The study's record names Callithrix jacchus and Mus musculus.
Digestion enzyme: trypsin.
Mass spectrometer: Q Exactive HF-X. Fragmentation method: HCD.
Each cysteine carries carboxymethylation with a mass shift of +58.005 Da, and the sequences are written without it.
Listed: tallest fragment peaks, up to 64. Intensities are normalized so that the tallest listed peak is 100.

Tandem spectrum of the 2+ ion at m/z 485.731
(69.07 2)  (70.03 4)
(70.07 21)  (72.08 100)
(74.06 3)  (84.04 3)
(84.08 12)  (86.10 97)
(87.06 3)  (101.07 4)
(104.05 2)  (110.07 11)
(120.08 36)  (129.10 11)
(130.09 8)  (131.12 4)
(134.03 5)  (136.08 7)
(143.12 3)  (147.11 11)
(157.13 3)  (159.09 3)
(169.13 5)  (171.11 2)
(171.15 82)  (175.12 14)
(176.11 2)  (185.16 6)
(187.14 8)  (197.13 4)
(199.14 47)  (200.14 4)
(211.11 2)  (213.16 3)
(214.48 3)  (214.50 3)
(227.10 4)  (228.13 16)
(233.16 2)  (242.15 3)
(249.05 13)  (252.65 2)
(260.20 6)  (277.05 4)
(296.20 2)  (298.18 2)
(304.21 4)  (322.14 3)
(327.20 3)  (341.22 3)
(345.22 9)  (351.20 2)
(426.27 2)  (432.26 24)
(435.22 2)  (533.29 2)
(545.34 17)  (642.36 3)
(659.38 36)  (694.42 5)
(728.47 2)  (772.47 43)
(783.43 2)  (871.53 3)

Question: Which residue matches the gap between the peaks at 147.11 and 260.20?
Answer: Difference 113.09, in line with leucine or isoleucine (L/I) (residue mass 113.08).

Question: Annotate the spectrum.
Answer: [(86.10, "Imm-L/I"), (84.08, "Imm-K-NH3"), (147.11, "y1"), (129.10, "y1-H2O"), (130.09, "y1-NH3"), (136.08, "Imm-Y"), (260.20, "y2"), (322.14, "b3"), (435.22, "b4")]

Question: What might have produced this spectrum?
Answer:
1. ASYLDCIK (0.95)

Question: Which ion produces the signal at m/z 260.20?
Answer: That peak, m/z 260.20, is y2: the last 2 residues (IK), charge 1+.